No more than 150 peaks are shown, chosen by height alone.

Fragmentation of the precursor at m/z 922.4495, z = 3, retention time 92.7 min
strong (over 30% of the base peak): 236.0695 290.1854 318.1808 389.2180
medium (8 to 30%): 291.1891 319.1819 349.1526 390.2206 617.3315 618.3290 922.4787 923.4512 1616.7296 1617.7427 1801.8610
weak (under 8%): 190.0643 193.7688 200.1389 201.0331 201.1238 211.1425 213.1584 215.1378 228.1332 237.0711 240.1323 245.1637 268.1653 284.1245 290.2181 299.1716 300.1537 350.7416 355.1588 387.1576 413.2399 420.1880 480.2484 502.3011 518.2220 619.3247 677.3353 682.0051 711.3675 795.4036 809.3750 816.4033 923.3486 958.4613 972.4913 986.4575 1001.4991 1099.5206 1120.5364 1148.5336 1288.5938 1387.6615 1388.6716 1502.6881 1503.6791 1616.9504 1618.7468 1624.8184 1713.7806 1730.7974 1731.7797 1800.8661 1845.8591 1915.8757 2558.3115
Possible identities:
  [Carbamidomethyl]-FLALDPAADYITGHTFNVDGGIAIGC[Carbamidomethyl], 0.40
  none of these, 0.60
Ions assigned: 215.14 = internal-IT, 228.13 = internal-GGI, 236.07 = y2, 237.07 = y2 isotope, 240.13 = internal-PAA, 284.12 = internal-DPA, 290.19 = a2, 291.19 = a2 isotope, 299.17 = internal-GGIA, 300.15 = internal-ALD, 318.18 = b2, 319.18 = b2 isotope, 349.15 = y3, 355.16 = internal-DPAA, 389.22 = b3, 390.22 = b3 isotope, 413.24 = internal-LALD, 420.19 = y4, 502.30 = b4, 518.22 = internal-PAADY, 617.33 = b5, 618.33 = b5 isotope, 816.40 = y16²⁺

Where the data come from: Material from Phaeodactylum tricornutum was analysed. The sample: material: cells. Digested with trypsin. Mass spectrometer: Q Exactive Plus.